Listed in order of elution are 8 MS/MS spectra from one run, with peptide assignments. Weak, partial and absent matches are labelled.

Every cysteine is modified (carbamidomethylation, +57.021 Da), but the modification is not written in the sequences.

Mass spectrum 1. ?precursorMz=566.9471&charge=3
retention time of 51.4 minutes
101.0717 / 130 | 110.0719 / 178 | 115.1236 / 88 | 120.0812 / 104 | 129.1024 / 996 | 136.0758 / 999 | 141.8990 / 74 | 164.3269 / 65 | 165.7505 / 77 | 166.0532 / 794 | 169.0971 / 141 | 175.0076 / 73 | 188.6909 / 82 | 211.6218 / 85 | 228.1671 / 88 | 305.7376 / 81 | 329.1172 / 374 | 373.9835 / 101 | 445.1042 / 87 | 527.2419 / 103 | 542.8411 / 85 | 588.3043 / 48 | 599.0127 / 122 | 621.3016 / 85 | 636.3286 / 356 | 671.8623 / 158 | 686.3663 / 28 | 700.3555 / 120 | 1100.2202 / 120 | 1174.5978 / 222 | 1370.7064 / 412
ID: KGNYAERVGAGAPVYM(ox)
Confidence: good
Molecular formula: C74H115N21O23S | Monoisotopic mass: 1697.8195 Da | Share of listed intensity explained: 51% | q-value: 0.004
Interpreted peaks: immonium Y at 136.0758; y1 at 166.0532; b14 at 1370.7064; y2 at 329.1172; b13^2 at 636.3286; b12 at 1174.5978; b2-17 at 169.0971

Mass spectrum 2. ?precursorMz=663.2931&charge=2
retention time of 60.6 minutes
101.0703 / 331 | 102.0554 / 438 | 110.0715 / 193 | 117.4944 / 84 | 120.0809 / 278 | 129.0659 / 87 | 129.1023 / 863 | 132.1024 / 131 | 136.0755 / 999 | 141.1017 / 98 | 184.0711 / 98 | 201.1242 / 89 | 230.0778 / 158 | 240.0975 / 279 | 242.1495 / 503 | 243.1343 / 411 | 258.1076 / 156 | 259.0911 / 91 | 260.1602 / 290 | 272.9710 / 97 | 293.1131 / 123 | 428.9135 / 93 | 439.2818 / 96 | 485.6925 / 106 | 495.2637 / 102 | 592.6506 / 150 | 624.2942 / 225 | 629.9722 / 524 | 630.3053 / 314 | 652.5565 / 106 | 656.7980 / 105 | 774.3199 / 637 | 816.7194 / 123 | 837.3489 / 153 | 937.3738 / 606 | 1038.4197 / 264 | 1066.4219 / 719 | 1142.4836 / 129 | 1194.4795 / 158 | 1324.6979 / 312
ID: NDMRQEYEQL
Confidence: good
Molecular formula: C54H84N16O21S | Monoisotopic mass: 1324.5718 Da | Share of listed intensity explained: 50% | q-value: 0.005
Interpreted peaks: immonium Y at 136.0755; b8 at 1066.4219; b6 at 774.3199; b7 at 937.3738; y2-18 at 242.1495; immonium E at 102.0554; y2-17 at 243.1343; immonium Q at 101.0703; y2 at 260.1602; b9 at 1194.4795; b2 at 230.0778; y1 at 132.1024

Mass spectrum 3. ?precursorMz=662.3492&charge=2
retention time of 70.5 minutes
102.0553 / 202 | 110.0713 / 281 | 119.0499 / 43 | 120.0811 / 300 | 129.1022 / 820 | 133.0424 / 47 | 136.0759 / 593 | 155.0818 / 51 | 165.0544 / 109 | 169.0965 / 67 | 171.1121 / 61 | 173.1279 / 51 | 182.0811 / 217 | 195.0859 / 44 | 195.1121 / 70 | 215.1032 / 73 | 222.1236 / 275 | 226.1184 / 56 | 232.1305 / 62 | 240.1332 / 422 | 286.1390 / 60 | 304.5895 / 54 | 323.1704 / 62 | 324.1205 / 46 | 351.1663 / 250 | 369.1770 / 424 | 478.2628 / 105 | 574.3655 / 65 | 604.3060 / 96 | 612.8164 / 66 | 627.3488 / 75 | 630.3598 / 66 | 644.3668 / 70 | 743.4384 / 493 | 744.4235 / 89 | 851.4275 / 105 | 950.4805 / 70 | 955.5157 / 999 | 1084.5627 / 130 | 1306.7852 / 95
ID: (pyro)-QKEPDLRLENV
Confidence: good
Molecular formula: C57H94N16O20 | Monoisotopic mass: 1322.6830 Da | Share of listed intensity explained: 48% | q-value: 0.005
Interpreted peaks: y8 at 955.5157; y6 at 743.4384; b3 at 369.1770; b2 at 240.1332; b2-18 at 222.1236; b3-18 at 351.1663; immonium E at 102.0553; y9 at 1084.5627; y8^2 at 478.2628; y2-17 at 215.1032; y5 at 630.3598; y2 at 232.1305

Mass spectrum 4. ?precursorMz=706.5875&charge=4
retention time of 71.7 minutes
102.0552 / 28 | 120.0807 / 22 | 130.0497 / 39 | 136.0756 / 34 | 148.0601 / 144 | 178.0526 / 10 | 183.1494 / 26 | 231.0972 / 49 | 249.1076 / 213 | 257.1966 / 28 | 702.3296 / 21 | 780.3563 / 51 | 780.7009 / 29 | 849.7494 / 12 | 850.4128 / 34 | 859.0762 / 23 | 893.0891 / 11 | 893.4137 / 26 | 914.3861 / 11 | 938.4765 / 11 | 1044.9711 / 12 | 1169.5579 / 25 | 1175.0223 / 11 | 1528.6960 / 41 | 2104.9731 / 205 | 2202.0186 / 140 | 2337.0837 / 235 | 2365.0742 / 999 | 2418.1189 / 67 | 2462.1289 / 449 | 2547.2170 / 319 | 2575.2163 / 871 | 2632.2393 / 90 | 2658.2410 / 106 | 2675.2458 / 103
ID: GPEESREEVRFPDRQYEPYPITE
Confidence: good
Molecular formula: C124H183N33O43 | Monoisotopic mass: 2822.3148 Da | Share of listed intensity explained: 88% | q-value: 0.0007
Interpreted peaks: b19 at 2365.0742; b21 at 2575.2163; b20 at 2462.1289; a21 at 2547.2170; a19 at 2337.0837; y2 at 249.1076; b17 at 2104.9731; y1 at 148.0601; b18 at 2202.0186; b22-18 at 2658.2410; y2-18 at 231.0972; b13 at 1528.6960; y1-18 at 130.0497; immonium Y at 136.0756; immonium E at 102.0552; b10 at 1169.5579; b21^3 at 859.0762; immonium F at 120.0807; b17^3 at 702.3296; b8 at 914.3861

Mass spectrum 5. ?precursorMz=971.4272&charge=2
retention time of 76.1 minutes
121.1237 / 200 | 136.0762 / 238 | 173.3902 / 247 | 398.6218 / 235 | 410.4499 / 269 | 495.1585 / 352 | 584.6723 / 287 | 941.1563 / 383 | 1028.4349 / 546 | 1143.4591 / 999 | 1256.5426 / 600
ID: no peptide assigned

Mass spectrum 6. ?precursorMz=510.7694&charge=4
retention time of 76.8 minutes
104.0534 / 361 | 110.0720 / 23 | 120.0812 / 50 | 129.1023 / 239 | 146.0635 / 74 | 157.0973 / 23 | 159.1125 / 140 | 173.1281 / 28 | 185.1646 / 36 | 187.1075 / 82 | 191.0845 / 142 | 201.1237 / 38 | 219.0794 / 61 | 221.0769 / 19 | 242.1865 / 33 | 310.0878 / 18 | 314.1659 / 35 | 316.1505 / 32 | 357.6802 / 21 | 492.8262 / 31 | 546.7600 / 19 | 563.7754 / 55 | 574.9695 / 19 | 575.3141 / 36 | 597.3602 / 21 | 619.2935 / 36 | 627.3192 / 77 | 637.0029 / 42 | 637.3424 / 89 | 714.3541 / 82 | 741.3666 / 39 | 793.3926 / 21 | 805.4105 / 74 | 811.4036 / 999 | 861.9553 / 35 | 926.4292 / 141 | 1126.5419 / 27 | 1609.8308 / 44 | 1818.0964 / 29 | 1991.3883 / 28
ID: MSVLKNLQSLDPSHRISD
Confidence: firm
Molecular formula: C86H146N26O29S | Monoisotopic mass: 2039.0470 Da | Share of listed intensity explained: 82% | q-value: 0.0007
Interpreted peaks: y7 at 811.4036; immonium M at 104.0534; a2 at 191.0845; y8 at 926.4292; int. SV-28 at 159.1125; y17^3 iso1 at 637.3424; y6 at 714.3541; int. SV at 187.1075; y5 at 627.3192; y14^2 at 805.4105; b2 at 219.0794; y10^2 at 563.7754; y14 at 1609.8308; y17^3 at 637.0029; y13^2 at 741.3666; int. SL at 201.1237; y11-17^2 at 619.2935; y15^2 at 861.9553; y5^2 at 314.1659; int. LK at 242.1865; y3-18 at 316.1505; int. SL-28 at 173.1281; y10 at 1126.5419; immonium H at 110.0720; y7-18 at 793.3926; y6^2 at 357.6802; y2 at 221.0769; y15^3 at 574.9695

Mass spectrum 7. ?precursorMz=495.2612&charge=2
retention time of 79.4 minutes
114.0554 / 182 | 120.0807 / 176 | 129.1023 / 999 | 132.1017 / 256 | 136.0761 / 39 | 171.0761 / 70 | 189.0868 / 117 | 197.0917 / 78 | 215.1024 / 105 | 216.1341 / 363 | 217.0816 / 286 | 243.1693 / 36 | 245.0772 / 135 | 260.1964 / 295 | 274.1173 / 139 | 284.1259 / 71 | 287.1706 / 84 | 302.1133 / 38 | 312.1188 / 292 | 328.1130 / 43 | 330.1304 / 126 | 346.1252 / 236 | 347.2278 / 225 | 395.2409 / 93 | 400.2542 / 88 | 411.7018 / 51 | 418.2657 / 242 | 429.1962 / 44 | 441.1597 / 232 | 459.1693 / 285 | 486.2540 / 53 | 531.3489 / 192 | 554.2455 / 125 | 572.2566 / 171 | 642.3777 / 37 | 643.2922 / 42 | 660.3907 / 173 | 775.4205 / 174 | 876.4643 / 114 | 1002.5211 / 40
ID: (ac)-ATDELASKL
Confidence: firm
Molecular formula: C42H72N10O17 | Monoisotopic mass: 988.5077 Da | Share of listed intensity explained: 74% | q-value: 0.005
Interpreted peaks: int. SK at 216.1341; y2 at 260.1964; b3-18 at 312.1188; int. TD at 217.0816; b4 at 459.1693; y1 at 132.1017; y4 at 418.2657; int. TDE at 346.1252; b4-18 at 441.1597; y3 at 347.2278; y5 at 531.3489; b1 at 114.0554; y7 at 775.4205; y6 at 660.3907; b5 at 572.2566; int. DE at 245.0772; b3 at 330.1304; b5-18 at 554.2455; int. TD-28 at 189.0868; y8 at 876.4643; b2 at 215.1024; y4-18 at 400.2542; int. ASK at 287.1706; b2-18 at 197.0917; parent-18^2 at 486.2540; int. DELA at 429.1962; int. TDE-18 at 328.1130; b6 at 643.2922; y6-18 at 642.3777; y2-17 at 243.1693

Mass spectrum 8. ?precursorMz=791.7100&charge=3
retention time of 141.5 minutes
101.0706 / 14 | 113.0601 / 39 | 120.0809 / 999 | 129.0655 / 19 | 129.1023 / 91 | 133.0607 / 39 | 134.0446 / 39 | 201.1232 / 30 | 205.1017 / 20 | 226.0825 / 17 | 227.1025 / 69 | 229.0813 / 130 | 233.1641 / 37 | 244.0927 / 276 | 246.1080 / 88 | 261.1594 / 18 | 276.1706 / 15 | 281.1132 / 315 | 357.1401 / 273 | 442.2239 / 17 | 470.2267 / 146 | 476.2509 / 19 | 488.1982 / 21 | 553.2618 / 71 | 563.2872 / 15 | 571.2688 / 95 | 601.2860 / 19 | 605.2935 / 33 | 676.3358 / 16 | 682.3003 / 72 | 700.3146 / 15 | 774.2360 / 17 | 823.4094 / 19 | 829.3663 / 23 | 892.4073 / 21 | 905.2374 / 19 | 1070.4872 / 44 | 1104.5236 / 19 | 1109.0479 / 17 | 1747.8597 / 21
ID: (ac)-ADQLTEEQIAEFKEAFSLFD
Confidence: good
Molecular formula: C107H157N23O38 | Monoisotopic mass: 2372.1060 Da | Share of listed intensity explained: 79% | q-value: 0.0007
Interpreted peaks: immonium F at 120.0809; y2 at 281.1132; int. DQ at 244.0927; b3 at 357.1401; b4 at 470.2267; b2 at 229.0813; b5 at 571.2688; b6-18 at 682.3003; b5-18 at 553.2618; y1 at 134.0446; int. LF-28 at 233.1641; int. SL at 201.1232; int. TEEQ at 488.1982; int. AEFK at 476.2509; int. LF at 261.1594; int. FK at 276.1706; b6 at 700.3146; immonium Q at 101.0706

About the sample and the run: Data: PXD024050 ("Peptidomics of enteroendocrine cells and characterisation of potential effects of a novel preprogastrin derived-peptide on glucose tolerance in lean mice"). Material from Mus musculus was analysed. Peptidomics of mouse enteroendocrine cells (FACS-purified NeuroD1/YFP-positive cells), gastrointestinal tissue and primary intestinal culture supernatants to identify novel gut-derived peptides. Designs include regional comparison along the gut, basal versus forskolin/IBMX/glucose-stimulated secretion, and lean versus high fat diet-fed mice. Selected candidate peptides were then tested in vivo for effects on glucose tolerance. Prep note: protease digestion skipped. Instrument | Q Exactive.